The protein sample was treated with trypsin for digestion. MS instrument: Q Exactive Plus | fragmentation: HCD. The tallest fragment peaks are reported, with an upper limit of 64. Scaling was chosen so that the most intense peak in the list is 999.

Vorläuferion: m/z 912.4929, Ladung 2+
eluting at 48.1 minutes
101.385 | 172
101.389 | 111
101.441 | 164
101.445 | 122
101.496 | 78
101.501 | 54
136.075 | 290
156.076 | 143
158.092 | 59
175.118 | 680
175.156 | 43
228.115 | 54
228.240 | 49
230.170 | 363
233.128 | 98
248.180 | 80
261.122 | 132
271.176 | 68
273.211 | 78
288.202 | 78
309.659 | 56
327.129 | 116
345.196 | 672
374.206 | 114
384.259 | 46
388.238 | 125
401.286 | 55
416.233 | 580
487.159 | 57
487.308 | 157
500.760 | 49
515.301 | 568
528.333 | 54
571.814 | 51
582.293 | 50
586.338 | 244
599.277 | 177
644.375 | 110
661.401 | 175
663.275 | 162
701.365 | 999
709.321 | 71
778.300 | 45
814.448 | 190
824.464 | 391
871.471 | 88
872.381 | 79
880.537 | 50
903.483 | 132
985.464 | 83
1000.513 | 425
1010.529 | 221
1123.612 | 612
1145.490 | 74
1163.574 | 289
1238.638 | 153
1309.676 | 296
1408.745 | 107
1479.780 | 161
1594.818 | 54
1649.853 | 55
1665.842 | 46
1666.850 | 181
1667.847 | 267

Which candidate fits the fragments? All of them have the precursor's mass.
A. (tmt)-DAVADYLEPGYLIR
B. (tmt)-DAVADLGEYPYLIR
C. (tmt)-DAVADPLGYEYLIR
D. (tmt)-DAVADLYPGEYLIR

B
In terms of matched b and y ions, the counts are 14 for A, 21 for B, 14 for C and 16 for D.

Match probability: 99%
Interpreted peaks:
| m/z | ion |
|---|---|
| 701.365 | b5 |
| 175.118 | y1 |
| 345.196 | b1 |
| 1123.612 | y9 |
| 416.233 | b2 |
| 515.301 | b3 |
| 1000.513 | b8 |
| 824.464 | y6 |
| 230.170 | whole tag |
| 1309.676 | y11 |
| 136.075 | immonium Y |
| 1163.574 | b9 |
| 586.338 | b4 |
| 1010.529 | y8 |
| 814.448 | b6 |
| 661.401 | y5 |
| 1479.780 | y13 |
| 487.308 | a3 |
| 1238.638 | y10 |
| 903.483 | p-H2O(2+) |
| 261.122 | internal YP |
| 388.238 | a2 |
| 374.206 | internal PYL |
| 644.375 | y5-NH3 |
| 1408.745 | y12 |
| 233.128 | internal YP-CO |
| 871.471 | b7 |
| 288.202 | y2 |
| 271.176 | y2-NH3 |
| 158.092 | y1-NH3 |
| 401.286 | y3 |
| 1649.853 | b13 |
| 384.259 | y3-NH3 |